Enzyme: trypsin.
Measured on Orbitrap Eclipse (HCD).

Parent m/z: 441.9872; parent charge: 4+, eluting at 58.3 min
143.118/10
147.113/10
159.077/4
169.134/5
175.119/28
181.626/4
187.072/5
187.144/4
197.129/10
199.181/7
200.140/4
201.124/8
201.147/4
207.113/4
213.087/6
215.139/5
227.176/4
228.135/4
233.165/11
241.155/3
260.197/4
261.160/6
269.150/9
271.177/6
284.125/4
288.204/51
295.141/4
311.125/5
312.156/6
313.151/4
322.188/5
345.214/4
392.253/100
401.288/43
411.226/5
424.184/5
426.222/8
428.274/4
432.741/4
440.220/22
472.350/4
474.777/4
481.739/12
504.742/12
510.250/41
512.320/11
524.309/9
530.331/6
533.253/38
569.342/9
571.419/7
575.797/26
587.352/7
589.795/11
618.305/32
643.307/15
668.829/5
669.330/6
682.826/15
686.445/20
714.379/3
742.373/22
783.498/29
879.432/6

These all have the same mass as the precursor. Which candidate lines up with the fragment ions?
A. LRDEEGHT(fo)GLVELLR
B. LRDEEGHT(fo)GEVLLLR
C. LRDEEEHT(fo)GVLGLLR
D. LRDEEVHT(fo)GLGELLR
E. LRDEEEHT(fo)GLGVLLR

Result: D, LRDEEVHT(fo)GLGELLR. Matches (b and y ions) = 8 for A, 6 for B, 6 for C, 15 for D and 6 for E.

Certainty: fairly confident, 90%
Fragment ions: 288.204 = y2 | 401.288 = y3 | 533.253 = b9(2+) | 618.305 = b11(2+) | 175.119 = y1 | 440.220 = b7(2+) | 742.373 = b6 | 682.826 = b12(2+) | 643.307 = b5 | 504.742 = b8(2+) | 589.795 = b10(2+) | 512.320 = y4-H2O | 569.342 = y5-H2O | 587.352 = y5 | 199.181 = int. LL-CO | 530.331 = y4 | 271.177 = y2-NH3 | 879.432 = b7 | 187.072 = int. T(fo)G | 228.135 = int. GLG | 201.147 = y3(2+) | 227.176 = int. LL | 313.151 = b5-H2O(2+) | 159.077 = int. T(fo)G-CO | 714.379 = a6